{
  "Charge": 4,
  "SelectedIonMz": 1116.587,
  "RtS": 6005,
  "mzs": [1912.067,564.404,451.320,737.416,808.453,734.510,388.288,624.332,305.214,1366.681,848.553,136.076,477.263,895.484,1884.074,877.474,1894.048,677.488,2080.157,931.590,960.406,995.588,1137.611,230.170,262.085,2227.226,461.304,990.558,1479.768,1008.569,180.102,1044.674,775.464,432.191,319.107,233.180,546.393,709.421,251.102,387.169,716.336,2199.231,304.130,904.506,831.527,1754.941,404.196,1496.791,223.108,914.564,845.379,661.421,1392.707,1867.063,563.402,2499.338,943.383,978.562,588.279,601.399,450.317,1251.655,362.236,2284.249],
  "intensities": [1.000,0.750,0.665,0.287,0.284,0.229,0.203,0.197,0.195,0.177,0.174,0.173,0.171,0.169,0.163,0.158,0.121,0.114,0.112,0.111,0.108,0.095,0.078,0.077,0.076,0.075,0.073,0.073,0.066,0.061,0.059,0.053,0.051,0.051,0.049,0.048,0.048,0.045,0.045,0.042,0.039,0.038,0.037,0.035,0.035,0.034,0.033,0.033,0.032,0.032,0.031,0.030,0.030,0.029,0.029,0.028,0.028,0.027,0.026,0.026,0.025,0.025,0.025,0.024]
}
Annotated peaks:
- y_1, 451.320
- y_2, 564.404
- y_3, 677.488
- y_4, 734.510
- y_5, 848.553
- y_6, 995.588
- b_1, 362.236
- b_2, 477.263
- b_3, 624.332
- b_4, 737.416
- b_5, 808.453
- b_6, 895.484
- b_7, 1008.569
- b_8, 1137.611
- b_9, 1251.655
- b_10, 1366.681
- b_11, 1479.768
- b_12, 1912.067
- b_14, 2080.157
- b_15, 2227.226
- b_16, 2284.249
- b_18, 2499.338
- y_2-H2O, 546.393
- y_5-NH3, 831.527
- y_6-CH4SO, 931.590
- y_6-NH3, 978.562
- y_7-CH4SO, 1044.674
- b_6-H2O, 877.474
- b_7-H2O, 990.558
- b_12-H2O, 1894.048
- a_4, 709.421
- a_12, 1884.074
- a_15, 2199.231
- int(SY-CO), 223.108
- int(SY), 251.102
- int(M(+15.99)N), 262.085
- int(M(+15.99)NG), 319.107
- int(IM(+15.99)NG), 432.191
- int(PAFGTN), 588.279
- int(K(+304.21)PA), 601.399
- int(DIK(+304.21)), 661.421
- int(NDIK(+304.21)), 775.464
- imm Y, 136.076
- cleaved tag, 305.214
Shortlist:
- (+304.21)-GDFLASLENDIK(+304.21)PAFGTNQEDYASYIM(+15.99)NGIIK(+304.21), 0.99
Bonds covered: 22 of 31
Precursor neutral mass: 4462.319 Da
Residues the ladder does not order: P13-A14, T17-N18, Q19-I26

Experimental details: Taxon: Rattus norvegicus. Recorded for this sample: material: hippocampus; time: aged (70 weeks old at start); tmt mix: ethanol gavage and water gavage rats; fraction: 6. Cleaved with trypsin. MS instrument: Q Exactive HF.